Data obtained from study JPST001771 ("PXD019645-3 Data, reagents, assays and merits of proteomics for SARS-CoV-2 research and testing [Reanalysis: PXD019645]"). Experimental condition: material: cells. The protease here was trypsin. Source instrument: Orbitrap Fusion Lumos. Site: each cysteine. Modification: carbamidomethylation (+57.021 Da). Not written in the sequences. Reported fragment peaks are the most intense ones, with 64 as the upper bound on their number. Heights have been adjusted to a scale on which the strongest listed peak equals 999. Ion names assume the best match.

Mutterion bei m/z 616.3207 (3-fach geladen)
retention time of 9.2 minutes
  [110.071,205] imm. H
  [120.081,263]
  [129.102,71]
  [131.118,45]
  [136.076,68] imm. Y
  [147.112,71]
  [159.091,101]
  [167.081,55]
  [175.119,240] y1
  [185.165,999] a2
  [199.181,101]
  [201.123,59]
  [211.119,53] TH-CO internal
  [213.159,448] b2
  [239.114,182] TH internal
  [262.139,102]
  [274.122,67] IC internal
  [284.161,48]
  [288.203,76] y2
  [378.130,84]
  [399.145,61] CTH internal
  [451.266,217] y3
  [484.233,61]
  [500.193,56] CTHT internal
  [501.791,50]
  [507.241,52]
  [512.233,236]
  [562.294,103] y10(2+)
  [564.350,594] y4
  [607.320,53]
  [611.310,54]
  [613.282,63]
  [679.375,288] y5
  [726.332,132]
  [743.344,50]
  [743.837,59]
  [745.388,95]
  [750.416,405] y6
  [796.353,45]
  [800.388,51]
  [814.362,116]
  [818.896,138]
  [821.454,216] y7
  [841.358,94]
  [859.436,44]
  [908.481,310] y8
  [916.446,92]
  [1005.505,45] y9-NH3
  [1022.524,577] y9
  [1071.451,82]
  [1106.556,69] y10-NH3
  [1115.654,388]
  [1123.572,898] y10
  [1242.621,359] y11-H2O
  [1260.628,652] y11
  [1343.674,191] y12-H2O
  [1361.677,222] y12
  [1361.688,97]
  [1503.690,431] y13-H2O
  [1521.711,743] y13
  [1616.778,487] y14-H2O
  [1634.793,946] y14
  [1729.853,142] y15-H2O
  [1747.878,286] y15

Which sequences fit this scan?
VLICTHTNSAADIYIR (99%)

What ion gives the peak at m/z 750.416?
m/z 750.416: y6, the last 6 residues (ADIYIR), charge 1+.

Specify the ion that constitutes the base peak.
Assignment for m/z 185.165: a2, i.e. the first 2 residues (VL), charge 1+, minus CO.